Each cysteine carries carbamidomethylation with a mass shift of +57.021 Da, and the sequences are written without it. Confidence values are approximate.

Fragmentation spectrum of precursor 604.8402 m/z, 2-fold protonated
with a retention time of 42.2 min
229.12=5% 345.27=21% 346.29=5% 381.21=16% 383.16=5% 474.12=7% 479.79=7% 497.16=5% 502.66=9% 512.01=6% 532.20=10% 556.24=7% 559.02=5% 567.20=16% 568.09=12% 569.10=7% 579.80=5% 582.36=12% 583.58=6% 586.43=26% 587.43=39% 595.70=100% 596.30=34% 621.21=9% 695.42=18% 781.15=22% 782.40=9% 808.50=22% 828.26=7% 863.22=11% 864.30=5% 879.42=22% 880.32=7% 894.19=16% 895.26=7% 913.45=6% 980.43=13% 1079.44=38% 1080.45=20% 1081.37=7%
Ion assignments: precursor-H2O^2 = 595.70, y7 = 808.50, y8 = 879.42, y6 = 695.42, y5 = 567.20, y3 = 381.21, y9 = 980.43, y8 13C = 880.32, b8 = 828.26, b4-H2O = 383.16, b5-NH3 = 497.16, b2 = 229.12
Leading candidate: NNTALQSVSLR(+6.02)
Confidence: 0.99
Theoretical neutral mass: 1207.6616 Da
Precursor mass error: +3.5 ppm
Intensity explained: 39%
Source protein: Rho guanine nucleotide exchange factor 2 (Arhgef2, Q60875)
Position in protein: 101-111

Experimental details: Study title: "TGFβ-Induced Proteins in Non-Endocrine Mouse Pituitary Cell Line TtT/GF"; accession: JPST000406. Derived from Mus musculus. The sample: strain: TtT/GF; material: cultured cells; silac mix: vehicle (light) and SB431542 TGFβ receptor I inhibitor (heavy); fraction: fraction 21. The protease here was trypsin. The mass spectrometer was LTQ Orbitrap. The fragment scans are low resolution (about ±0.5 m/z).